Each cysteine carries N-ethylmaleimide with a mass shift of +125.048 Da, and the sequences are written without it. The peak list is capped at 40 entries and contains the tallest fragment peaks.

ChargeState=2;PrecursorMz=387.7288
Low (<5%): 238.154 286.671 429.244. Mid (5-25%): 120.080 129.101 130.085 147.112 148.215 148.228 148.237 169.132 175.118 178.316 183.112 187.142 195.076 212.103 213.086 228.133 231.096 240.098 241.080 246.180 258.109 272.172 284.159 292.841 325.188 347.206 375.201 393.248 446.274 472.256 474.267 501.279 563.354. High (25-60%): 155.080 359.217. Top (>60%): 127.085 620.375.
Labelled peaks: {"y1 +K": 147.112, "y2 +V": 246.180, "y3 +F": 393.248, "y5 +GL": 563.354, "y6 +G": 620.375, "y7++ +P": 359.217, "b2 +GP": 155.080, "b3 +G": 212.103, "y1-H2O": 129.101, "y1-NH3": 130.085, "a2": 127.085, "internal-GGL": 228.133, "internal-PGGL": 325.188, "internal-GGLF": 375.201, "internal-PGGLF": 472.256, "immonium F": 120.080}
Sequences that fit:
1. GPGGLFVK, probability 99%
PTMs: none
Mass error: -0.7 ppm
Share of listed intensity explained: 67%
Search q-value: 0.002
Neutral mass: 773.443 Da
Specificity: one end was not made by the enzyme
Order not fixed by the main ion series: G4-L5

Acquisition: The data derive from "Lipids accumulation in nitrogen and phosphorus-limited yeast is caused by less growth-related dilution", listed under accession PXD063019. The study covers Yarrowia lipolytica and Rhodotorula toruloides. Conditions of this sample: strain: IFO0880; material: cells; method: label-free data-dependent acquisition, Orbitrap Fusion Lumos. enzyme=trypsin. Fragmentation = HCD.